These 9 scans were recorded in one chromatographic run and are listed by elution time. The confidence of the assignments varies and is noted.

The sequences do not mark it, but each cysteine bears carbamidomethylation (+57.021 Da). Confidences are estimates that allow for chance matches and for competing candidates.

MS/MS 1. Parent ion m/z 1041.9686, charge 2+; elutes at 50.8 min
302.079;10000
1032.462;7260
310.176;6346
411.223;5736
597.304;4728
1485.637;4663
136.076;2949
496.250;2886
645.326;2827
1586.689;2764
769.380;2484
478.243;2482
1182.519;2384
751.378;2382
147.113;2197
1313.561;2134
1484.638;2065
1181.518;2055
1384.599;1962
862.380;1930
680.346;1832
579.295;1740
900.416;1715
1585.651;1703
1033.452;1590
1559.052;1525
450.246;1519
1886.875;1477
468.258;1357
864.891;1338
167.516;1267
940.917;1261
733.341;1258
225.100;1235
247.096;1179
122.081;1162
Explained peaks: y(1) = 147.113 | y(2) = 310.176 | y(3) = 411.223 | y(5) = 645.326 | y(10) = 1181.518 | y(13) = 1484.638 | y(17)++ = 940.917 | b(5) = 496.250 | b(6) = 597.304 | b(8) = 769.380 | b(9) = 900.416 | b(5)-H2O = 478.243 | b(6)-H2O = 579.295 | b(7)-H2O = 680.346 | b(8)-H2O = 751.378 | a(5) = 468.258 | parent-NH3++ = 1032.462 | SH internal = 225.100 | Y immonium = 136.076 | y(10) M+1 = 1182.519 | y(13) M+1 = 1485.637
Call: VTASHTTAMGSYNDAYTYK as its M+2 isotope
P(correct): 0.99
Other candidates: none
Chemical formula: C90H133N23O32S; Theoretical neutral mass: 2079.9208 Da; Observed mass: 2081.923 Da (M+2 peak); Residues the ladder does not order: V1-T2, A3-H5, T7-A8, G10-D14, A15-Y16

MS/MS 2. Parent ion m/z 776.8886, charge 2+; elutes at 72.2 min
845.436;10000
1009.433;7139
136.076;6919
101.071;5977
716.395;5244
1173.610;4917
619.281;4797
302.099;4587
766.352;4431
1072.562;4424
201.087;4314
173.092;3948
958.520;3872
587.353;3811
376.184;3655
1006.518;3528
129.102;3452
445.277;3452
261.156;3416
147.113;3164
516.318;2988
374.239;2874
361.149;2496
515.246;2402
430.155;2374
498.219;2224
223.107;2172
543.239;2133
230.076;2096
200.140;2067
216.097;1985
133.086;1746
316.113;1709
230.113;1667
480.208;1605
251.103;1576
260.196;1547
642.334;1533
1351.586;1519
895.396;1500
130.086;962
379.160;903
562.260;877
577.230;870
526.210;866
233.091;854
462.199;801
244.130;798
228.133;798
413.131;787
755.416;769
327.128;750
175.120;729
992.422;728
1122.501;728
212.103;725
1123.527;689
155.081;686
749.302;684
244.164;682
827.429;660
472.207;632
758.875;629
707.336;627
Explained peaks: y(1) = 147.113 | y(2) = 260.196 | y(3) = 374.239 | y(4) = 445.277 | y(5) = 516.318 | y(6) = 587.353 | y(7) = 716.395 | y(8) = 845.436 | y(9) = 958.520 | y(10) = 1072.562 | y(11) = 1173.610 | b(2) = 251.103 | b(3) = 379.160 | b(4) = 480.208 | b(6) = 707.336 | y(1)-H2O = 129.102 | y(1)-NH3 = 130.086 | y(8)-H2O = 827.429 | y(12)-H2O++ = 642.334 | b(2)-H2O = 233.091 | b(3)-H2O = 361.149 | b(4)-H2O = 462.199 | b(5)-NH3 = 577.230 | a(2) = 223.107 | EA-CO internal = 173.092 | NL-CO internal = 200.140 | EA internal = 201.087 | QT-H2O internal = 212.103 | SQ internal = 216.097 | NL internal = 228.133 | QT internal = 230.113 | Q immonium = 101.071 | Y immonium = 136.076
Call: YSQTNLEEAAANLK as its M+1 isotope
P(correct): 0.99
Other candidates: none
Chemical formula: C66H106N18O25; Theoretical neutral mass: 1550.7577 Da; Source protein: Cysteine--tRNA ligase (cysS, A0A3S6QMX7); Species: Liquorilactobacillus hordei; Observed mass: 1551.763 Da (M+1 peak); Residues the ladder does not order: Y1-S2

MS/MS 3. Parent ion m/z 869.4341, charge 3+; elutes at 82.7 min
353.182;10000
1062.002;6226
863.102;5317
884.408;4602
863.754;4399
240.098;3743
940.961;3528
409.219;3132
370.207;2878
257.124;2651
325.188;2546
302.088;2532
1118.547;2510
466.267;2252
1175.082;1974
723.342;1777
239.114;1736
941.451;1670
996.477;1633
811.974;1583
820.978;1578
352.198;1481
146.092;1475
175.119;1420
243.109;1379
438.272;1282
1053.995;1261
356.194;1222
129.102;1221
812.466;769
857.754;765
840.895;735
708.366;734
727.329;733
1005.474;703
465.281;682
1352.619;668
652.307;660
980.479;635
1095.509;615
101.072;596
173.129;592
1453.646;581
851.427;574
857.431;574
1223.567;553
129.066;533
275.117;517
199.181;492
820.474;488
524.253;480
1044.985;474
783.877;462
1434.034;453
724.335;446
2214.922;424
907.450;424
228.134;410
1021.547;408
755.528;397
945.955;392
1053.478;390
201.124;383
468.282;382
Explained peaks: y(1) = 175.119 | y(3) = 409.219 | y(4) = 524.253 | y(5) = 652.307 | y(6) = 723.342 | y(7) = 851.427 | y(8) = 980.479 | y(9) = 1095.509 | y(10) = 1223.567 | y(11) = 1352.619 | y(12) = 1453.646 | y(12)++ = 727.329 | y(13)++ = 783.877 | y(14)++ = 840.895 | y(15)++ = 884.408 | y(16)++ = 940.961 | y(18)++ = 1062.002 | y(19)++ = 1118.547 | y(20)++ = 1175.082 | b(2) = 257.124 | b(3) = 370.207 | y(17)-NH3++ = 996.477 | y(18)-NH3++ = 1053.478 | b(2)-H2O = 239.114 | b(2)-NH3 = 240.098 | b(3)-H2O = 352.198 | b(3)-NH3 = 353.182 | b(4)-H2O = 465.281 | b(4)-NH3 = 466.267 | b(6)-NH3 = 708.366 | b(7)-H2O = 820.474 | b(9)-H2O = 1021.547 | a(1) = 101.072 | parent-H2O+++ = 863.102 | LS-CO internal = 173.129 | LS internal = 201.124 | IN internal = 228.134 | NQ internal = 243.109 | INQ internal = 356.194
Call: QQLINQLSNLTEQDEKAQDAYR as its M+1 isotope
P(correct): 0.99
Other candidates: none
Chemical formula: C109H177N33O41; Theoretical neutral mass: 2604.2780 Da; Source protein: Exonuclease SbcC (BSQ49_04560, A0A3Q8CBW7); Species: Liquorilactobacillus hordei; Observed mass: 2605.280 Da (M+1 peak); Residues the ladder does not order: N5-Q6, A20-Y21

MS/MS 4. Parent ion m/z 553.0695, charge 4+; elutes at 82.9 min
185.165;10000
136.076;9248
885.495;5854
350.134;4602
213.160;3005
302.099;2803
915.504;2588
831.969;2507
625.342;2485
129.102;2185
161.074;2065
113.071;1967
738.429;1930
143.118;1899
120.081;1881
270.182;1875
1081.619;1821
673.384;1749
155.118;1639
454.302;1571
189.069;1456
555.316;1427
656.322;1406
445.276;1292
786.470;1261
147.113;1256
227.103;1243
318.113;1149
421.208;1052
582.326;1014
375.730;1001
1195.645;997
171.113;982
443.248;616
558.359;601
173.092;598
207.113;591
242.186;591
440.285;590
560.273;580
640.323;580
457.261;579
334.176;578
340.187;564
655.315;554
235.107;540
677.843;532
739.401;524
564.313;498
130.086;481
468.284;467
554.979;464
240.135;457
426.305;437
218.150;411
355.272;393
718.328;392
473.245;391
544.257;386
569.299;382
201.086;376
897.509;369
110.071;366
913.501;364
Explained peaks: y(1) = 147.113 | y(6) = 673.384 | y(7) = 786.470 | y(1)-H2O = 129.102 | y(1)-NH3 = 130.086 | y(2)-H2O = 242.186 | y(11)-H2O = 1195.645
Call: IIEDNKLGLVVNDLNEAVIK
P(correct): 0.30
Other candidates: none
Observed mass: 2208.249 Da

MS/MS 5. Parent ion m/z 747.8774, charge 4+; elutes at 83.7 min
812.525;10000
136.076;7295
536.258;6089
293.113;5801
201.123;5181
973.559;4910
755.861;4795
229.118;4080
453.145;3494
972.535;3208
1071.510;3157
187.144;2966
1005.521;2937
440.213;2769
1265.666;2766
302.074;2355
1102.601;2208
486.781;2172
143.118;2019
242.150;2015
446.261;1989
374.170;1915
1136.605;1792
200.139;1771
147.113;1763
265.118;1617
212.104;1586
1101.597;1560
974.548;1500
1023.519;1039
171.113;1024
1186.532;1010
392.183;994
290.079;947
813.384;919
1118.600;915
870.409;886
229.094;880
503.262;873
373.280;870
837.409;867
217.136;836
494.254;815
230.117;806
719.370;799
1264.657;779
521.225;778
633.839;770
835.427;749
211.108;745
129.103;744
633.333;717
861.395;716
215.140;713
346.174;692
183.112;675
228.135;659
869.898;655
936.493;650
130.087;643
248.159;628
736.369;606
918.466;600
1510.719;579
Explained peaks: y(1) = 147.113 | y(2) = 248.159 | y(4) = 446.261 | y(7) = 837.409 | y(9) = 1071.510 | y(9)++ = 536.258 | y(10) = 1186.532 | y(13) = 1510.719 | y(13)++ = 755.861 | y(15)++ = 869.898 | b(2) = 171.113 | b(8) = 736.369 | b(10) = 936.493 | b(11) = 1023.519 | b(12) = 1136.605 | y(1)-H2O = 129.103 | y(1)-NH3 = 130.087 | y(15)-NH3++ = 861.395 | b(10)-H2O = 918.466 | b(11)-H2O = 1005.521 | b(11)-H2O++ = 503.262 | b(12)-H2O = 1118.600 | a(2) = 143.118 | FEP internal = 374.170 | PNID internal = 440.213
Call: AVLGNHGSVTSIINNPNIDPHDFEPTTK as its M+1 isotope
P(correct): 0.95
Other candidates: none
Chemical formula: C130H203N37O44; Theoretical neutral mass: 2986.4785 Da; Source protein: Metal ABC transporter substrate-binding protein (BSQ49_11100, A0A3Q8CEK1); Species: Liquorilactobacillus hordei; Observed mass: 2987.480 Da (M+1 peak); Residues the ladder does not order: A1-V2, L3-S8, V9-T10, P16-I18, P20-H21, D22-E24, P25-T26

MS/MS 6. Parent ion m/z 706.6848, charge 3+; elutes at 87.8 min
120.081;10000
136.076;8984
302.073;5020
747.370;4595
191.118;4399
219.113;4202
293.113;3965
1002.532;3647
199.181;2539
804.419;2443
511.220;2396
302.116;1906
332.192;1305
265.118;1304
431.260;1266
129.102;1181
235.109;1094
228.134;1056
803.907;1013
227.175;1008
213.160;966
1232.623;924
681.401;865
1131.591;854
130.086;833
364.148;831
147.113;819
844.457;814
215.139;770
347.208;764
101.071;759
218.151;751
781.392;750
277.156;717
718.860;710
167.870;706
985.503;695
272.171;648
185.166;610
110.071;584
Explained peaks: y(1) = 147.113 | y(2) = 218.151 | y(3) = 332.192 | y(4) = 431.260 | y(6) = 681.401 | y(7) = 844.457 | y(9) = 1002.532 | y(10) = 1131.591 | y(11) = 1232.623 | y(13)++ = 718.860 | y(14)++ = 747.370 | y(15)++ = 803.907 | y(18)++ = 985.503 | b(2) = 219.113 | b(4) = 511.220 | y(1)-H2O = 129.102 | y(1)-NH3 = 130.086 | a(2) = 191.118 | IV-CO internal = 185.166 | IV internal = 213.160 | IGG internal = 228.134 | AY internal = 235.109 | TY internal = 265.118 | YE internal = 293.113 | AYE internal = 364.148 | H immonium = 110.071 | F immonium = 120.081 | Y immonium = 136.076
Call: FAYEIGGFTEGTYHIVNAK as its M+1 isotope
P(correct): 0.99
Other candidates: none
Chemical formula: C99H141N23O29; Theoretical neutral mass: 2116.0266 Da; Source protein: Small ribosomal subunit protein bS6 (rpsF, A0A3Q8C882); Species: Liquorilactobacillus hordei; Observed mass: 2117.033 Da (M+1 peak); Residues the ladder does not order: Y3-E4, G7-F8, G11-T12, H14-I15

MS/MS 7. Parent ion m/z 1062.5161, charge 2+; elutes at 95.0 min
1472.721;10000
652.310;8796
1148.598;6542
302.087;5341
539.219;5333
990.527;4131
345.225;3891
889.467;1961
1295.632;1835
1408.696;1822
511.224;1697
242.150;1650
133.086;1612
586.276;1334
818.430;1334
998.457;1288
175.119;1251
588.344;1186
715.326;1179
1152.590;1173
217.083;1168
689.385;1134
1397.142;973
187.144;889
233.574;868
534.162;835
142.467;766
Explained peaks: y(1) = 175.119 | y(3) = 345.225 | y(6) = 588.344 | y(7) = 689.385 | y(8) = 818.430 | y(9) = 889.467 | y(10) = 990.527 | y(12) = 1148.598 | y(13) = 1295.632 | y(14) = 1408.696 | b(2) = 217.083 | b(5) = 586.276 | b(6) = 715.326 | LQ internal = 242.150
Call: SELQQELM[Oxidation]SATAETSGVGIR as its M+1 isotope
P(correct): 0.99
Other candidates: none
Chemical formula: C86H147N25O35S; Theoretical neutral mass: 2122.0212 Da; Source protein: PTS N-acetylgalactosamine transporter subunit IIB (BSQ49_04065, A0A3Q8CCS3); Species: Liquorilactobacillus hordei; Observed mass: 2123.018 Da (M+1 peak); Residues the ladder does not order: S1-E2, L3-Q5, S9-A10, S15-V17, G18-I19

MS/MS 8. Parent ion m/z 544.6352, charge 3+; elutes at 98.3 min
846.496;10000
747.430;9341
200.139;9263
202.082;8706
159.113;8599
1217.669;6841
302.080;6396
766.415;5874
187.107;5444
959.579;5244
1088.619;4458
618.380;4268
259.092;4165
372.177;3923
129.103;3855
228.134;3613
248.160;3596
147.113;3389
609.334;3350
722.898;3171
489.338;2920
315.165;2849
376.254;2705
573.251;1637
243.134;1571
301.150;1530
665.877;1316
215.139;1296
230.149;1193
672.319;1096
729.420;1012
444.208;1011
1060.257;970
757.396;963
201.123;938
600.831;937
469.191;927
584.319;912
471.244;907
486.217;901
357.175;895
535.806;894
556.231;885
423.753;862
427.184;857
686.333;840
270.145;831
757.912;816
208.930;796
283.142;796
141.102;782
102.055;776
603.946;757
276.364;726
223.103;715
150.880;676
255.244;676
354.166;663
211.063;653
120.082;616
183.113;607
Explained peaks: y(1) = 147.113 | y(2) = 248.160 | y(3) = 376.254 | y(4) = 489.338 | y(5) = 618.380 | y(6) = 747.430 | y(7) = 846.496 | y(7)++ = 423.753 | y(8) = 959.579 | y(9) = 1088.619 | y(10) = 1217.669 | y(10)++ = 609.334 | y(11)++ = 665.877 | y(12)++ = 722.898 | y(13)++ = 766.415 | b(2) = 187.107 | b(3) = 301.150 | b(6) = 672.319 | y(1)-H2O = 129.103 | y(2)-H2O = 230.149 | y(6)-H2O = 729.420 | y(9)-H2O++ = 535.806 | b(3)-H2O = 283.142 | a(2) = 159.113 | NI-CO internal = 200.139 | SN internal = 202.082 | IE-CO internal = 215.139 | NI internal = 228.134 | IE internal = 243.134 | EE internal = 259.092 | SNI internal = 315.165 | IEE-H2O internal = 354.166 | NIE internal = 357.175 | IEE internal = 372.177 | SNIE internal = 444.208 | EEIV internal = 471.244 | NIEE internal = 486.217 | E immonium = 102.055
Call: VSNIEEIVEELKTK as its M+1 isotope
P(correct): 0.99
Other candidates: none
Chemical formula: C71H123N17O26; Theoretical neutral mass: 1629.8825 Da; Source protein: VOC domain-containing protein (BSQ49_11670, A0A3S6QRQ0); Species: Liquorilactobacillus hordei; Observed mass: 1630.884 Da (M+1 peak); Residues the ladder does not order: none

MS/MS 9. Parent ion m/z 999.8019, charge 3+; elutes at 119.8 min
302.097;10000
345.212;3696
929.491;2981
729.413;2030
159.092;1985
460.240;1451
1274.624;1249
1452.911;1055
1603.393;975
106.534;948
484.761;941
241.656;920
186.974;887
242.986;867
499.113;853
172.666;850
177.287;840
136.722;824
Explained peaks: y(3) = 345.212 | y(4) = 460.240 | y(7) = 729.413 | y(9) = 929.491 | y(12) = 1274.624 | W immonium = 159.092
Call: SQETGIGYNAATDEWVDMVEAGIVDPTK as its M+1 isotope
P(correct): 0.60
Other candidates: none
Observed mass: 2996.384 Da (M+1 peak)

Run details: Experimental condition: organism: Liquorilactobacillus hordei; strain: TMW 1.1822; material: whole culture cells; treatment: none (single culture); time: 10 hour; medium: water kefir medium. Proteins were subjected to digestion with trypsin. MS/MS on Q Exactive HF, fragmentation by HCD.